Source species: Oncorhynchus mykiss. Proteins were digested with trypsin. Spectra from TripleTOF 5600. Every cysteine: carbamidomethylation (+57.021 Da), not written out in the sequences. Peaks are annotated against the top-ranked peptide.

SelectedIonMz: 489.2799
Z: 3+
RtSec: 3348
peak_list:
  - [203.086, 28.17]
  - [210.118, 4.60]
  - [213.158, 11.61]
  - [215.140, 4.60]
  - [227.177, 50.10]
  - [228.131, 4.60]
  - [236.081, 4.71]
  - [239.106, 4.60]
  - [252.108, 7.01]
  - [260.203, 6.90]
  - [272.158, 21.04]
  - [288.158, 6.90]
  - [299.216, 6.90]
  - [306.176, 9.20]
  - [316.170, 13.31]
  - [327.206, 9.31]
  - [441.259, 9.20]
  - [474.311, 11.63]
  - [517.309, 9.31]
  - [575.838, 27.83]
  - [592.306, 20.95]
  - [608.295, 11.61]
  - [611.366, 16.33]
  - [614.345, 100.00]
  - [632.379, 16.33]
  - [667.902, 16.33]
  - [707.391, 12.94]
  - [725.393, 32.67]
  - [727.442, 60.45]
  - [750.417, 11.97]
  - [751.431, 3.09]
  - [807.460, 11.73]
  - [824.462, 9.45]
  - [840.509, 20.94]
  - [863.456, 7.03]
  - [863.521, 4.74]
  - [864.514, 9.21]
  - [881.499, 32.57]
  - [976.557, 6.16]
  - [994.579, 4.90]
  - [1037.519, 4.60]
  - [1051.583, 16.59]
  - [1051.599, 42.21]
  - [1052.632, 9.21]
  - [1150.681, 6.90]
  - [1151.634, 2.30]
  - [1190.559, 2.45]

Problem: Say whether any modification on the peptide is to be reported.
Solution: No.

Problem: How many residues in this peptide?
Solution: Its length is 14 residues.

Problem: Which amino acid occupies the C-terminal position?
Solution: Arginine [R].

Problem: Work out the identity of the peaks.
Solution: 203.09 (b2), 252.11 (internal NH), 316.17 (b3), 327.21 (internal VGLG), 441.26 (y8++), 474.31 (y4), 517.31 (y10-H2O++), 575.84 (y11++), 611.37 (y5), 632.38 (y12++), 667.90 (y13++), 707.39 (y6-H2O), 725.39 (y6), 807.46 (y7-NH3), 824.46 (y7), 881.50 (y8), 976.56 (y9-H2O), 994.58 (y9), 1051.60 (y10), 1150.68 (y11)

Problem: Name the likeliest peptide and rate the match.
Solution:
* MALVGLGVNHSVLR (fairly confident)
* MALVGLGVDHNVLK (doubtful)
More than one sequence is compatible with the scan.

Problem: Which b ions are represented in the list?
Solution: b2 and b3.

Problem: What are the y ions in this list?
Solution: y4, y5, y6, y7, y8, y9, y10, y11, y12 and y13.

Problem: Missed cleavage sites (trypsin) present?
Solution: Missed sites: 0.